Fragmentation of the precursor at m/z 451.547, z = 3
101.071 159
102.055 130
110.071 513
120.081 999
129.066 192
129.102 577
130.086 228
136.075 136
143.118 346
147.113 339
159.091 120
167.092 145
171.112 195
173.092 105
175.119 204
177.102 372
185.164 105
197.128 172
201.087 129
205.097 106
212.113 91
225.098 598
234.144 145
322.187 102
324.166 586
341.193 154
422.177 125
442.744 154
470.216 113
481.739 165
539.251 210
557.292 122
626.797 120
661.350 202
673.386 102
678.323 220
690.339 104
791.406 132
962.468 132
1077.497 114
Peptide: AGFDGNLC[Carbamidomethyl]ENKK - confident
PTMs: carbamidomethylation on C8; Calculated monoisotopic mass: 1351.6190 Da; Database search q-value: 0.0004; From protein: Mucin-5AC-like (LOC116293413, A0A6P8HLS4); Position in protein: 243-254; Cleavage: one end was not made by the enzyme; Order not fixed by the main ion series: A1-G2, G5-N6, C8-K11
Annotated peaks:
101.071 159 [a2]
102.055 130 [E immonium]
110.071 513 [?]
120.081 999 [F immonium]
129.066 192 [b2]
129.102 577 [y1-H2O]
130.086 228 [y1-NH3]
136.075 136 [?]
143.118 346 [?]
147.113 339 [y1]
159.091 120 [?]
167.092 145 [?]
171.112 195 [?]
173.092 105 [?]
175.119 204 [?]
177.102 372 [?]
185.164 105 [?]
197.128 172 [?]
201.087 129 [?]
205.097 106 [?]
212.113 91 [?]
225.098 598 [?]
234.144 145 [?]
322.187 102 [?]
324.166 586 [?]
341.193 154 [?]
422.177 125 [?]
442.744 154 [?]
470.216 113 [?]
481.739 165 [y8^2]
539.251 210 [y9^2]
557.292 122 [?]
626.797 120 [?]
661.350 202 [?]
673.386 102 [?]
678.323 220 [y5]
690.339 104 [?]
791.406 132 [y6]
962.468 132 [y8]
1077.497 114 [y9]

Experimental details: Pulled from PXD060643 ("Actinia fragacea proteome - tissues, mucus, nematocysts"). Organism: Actinia fragacea. The proteins were cleaved with trypsin. Note that the instrument was Q Exactive HF.